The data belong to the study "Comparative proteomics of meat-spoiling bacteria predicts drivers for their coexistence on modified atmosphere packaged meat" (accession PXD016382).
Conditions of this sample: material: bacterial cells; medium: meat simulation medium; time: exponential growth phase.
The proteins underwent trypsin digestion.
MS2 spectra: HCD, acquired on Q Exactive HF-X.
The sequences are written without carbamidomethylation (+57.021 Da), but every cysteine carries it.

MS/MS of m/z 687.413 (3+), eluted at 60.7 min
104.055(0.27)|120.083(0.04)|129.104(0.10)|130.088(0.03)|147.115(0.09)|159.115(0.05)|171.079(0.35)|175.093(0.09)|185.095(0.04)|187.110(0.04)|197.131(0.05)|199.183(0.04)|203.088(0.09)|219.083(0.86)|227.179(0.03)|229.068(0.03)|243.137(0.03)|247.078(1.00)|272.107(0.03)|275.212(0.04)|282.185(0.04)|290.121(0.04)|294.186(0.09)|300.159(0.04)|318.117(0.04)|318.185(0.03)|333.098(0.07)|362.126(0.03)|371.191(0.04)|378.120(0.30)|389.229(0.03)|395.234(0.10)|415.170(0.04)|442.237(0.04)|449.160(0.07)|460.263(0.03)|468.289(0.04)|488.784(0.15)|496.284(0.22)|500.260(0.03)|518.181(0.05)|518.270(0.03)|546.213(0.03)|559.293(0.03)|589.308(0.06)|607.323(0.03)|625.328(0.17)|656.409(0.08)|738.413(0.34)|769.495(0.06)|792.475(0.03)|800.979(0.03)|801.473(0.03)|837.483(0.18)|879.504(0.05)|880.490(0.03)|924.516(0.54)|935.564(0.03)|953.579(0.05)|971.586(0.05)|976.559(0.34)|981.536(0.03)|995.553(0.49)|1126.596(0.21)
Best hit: LKSDVLITTIPSFNLLSAK (90%)
Mods: none | Calculated mass: 2059.1929 Da | Explained intensity: 14% | Bond coverage: 7 of 18 | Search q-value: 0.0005 | Protein: Glycosyltransferase family 4 protein (CNY62_02900, A0A1D2KXV3) | Species: Brochothrix thermosphacta
Ions assigned:
976.559  y9
488.784  y9^2
129.104  y1-18
147.115  y1
656.409  b6
769.495  b7
953.579  b9-18
879.504  y8
971.586  b9
120.083  imm F
130.088  y1-17
792.475  y7
Probably co-isolated: DMMASVLETTFK [z=2] - b2 247.078, y2 294.186, b3 378.120, y3 395.234, b4 449.160, y4 496.284, y5 625.328, y6 738.413, y7 837.483, y8 924.516, y9 995.553, y10 1126.596